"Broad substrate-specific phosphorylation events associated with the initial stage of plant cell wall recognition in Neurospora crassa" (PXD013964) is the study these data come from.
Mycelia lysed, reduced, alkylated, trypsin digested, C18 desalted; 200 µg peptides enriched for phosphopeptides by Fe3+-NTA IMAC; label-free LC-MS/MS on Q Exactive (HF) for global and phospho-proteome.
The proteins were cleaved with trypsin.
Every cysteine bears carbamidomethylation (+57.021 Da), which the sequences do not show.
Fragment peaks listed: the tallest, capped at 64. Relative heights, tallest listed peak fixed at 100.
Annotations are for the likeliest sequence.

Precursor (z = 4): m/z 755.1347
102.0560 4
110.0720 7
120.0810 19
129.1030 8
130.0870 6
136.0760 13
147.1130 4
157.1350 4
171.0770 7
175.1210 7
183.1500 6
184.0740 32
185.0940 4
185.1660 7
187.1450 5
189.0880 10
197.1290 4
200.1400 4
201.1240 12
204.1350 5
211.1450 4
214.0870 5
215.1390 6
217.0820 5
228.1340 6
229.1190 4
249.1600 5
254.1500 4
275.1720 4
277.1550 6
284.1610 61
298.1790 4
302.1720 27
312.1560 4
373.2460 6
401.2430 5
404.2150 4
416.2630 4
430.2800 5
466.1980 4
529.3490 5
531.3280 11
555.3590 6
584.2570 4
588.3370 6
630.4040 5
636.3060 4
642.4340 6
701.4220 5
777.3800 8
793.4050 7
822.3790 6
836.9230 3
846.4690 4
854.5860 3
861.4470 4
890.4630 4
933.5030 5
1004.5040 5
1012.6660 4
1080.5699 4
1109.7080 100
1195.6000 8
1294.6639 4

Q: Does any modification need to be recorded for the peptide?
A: None to report.

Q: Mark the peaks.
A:
y1 +R 175.1210
y4 +AAL 430.2800
y5 +T 531.3280
y6 +V 630.4040
y8 +SE 846.4690
y9 +S 933.5030
y10 +F 1080.5699
y11 +D 1195.6000
y12 +V 1294.6639
y15++ +PGH 793.4050
y16++ +S 836.9230
b2 +TD 217.0820
b7 777.3800
b8 +I 890.4630
b9 +N 1004.5040
a2 189.0880
E immonium 102.0560
H immonium 110.0720
F immonium 120.0810

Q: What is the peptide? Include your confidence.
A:
  TDGKDFLINLIDSPGHVDFSSEVTAALR [99%]

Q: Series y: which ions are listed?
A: y1, y4, y5, y6, y8, y9, y10, y11, y12, y15 and y16.

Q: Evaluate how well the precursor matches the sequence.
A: The m/z calculates to 755.1358, so the error is -1.5 ppm.